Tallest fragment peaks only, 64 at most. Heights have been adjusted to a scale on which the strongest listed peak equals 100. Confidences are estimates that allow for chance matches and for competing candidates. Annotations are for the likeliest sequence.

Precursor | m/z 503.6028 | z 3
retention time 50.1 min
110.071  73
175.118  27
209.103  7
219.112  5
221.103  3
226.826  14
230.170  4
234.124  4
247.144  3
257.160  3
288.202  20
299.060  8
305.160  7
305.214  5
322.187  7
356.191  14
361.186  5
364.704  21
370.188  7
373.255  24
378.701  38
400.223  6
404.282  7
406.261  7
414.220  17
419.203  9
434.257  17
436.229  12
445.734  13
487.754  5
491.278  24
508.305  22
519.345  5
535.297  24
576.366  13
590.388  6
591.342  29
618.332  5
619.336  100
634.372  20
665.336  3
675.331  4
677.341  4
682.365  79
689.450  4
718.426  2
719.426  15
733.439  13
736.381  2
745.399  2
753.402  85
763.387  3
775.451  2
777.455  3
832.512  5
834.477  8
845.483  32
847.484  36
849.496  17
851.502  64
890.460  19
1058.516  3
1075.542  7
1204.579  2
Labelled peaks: y1 (175.118) | y2 (322.187) | y3 (436.229) | y4 (535.297) | y5 (682.365) | y6 (753.402) | y7 (890.460) | y7(2+) (445.734) | y9 (1075.542) | b1 (434.257) | b2 (491.278) | b3 (619.336) | b4(2+) (378.701) | b5(2+) (414.220) | b6(2+) (487.754) | y2-NH3 (305.160) | y3-NH3 (419.203) | y5-NH3 (665.336) | y6-NH3 (736.381) | y9-NH3 (1058.516) | b4-NH3(2+) (370.188) | a1 (406.261) | a3 (591.342) | internal HA (209.103) | internal AF (219.112) | internal FV (247.144) | internal FVN (361.186) | imm H (110.071) | cleaved tag (305.214)
Potential peptides:
- [+304.2071]-EGQHAFVNFR - 99%
PTMs: a TMTpro tag on the N-terminus
Molecular formula: C62[13C]7H102N18[15N]2O18
Monoisotopic mass: 1507.7857 Da
Precursor mass error: +0.6 ppm
Bonds covered: 9 of 9
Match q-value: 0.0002
Order not fixed by the main ion series: none

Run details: Proteins were cut into peptides with trypsin. Acquisition instrument: Orbitrap Fusion Lumos.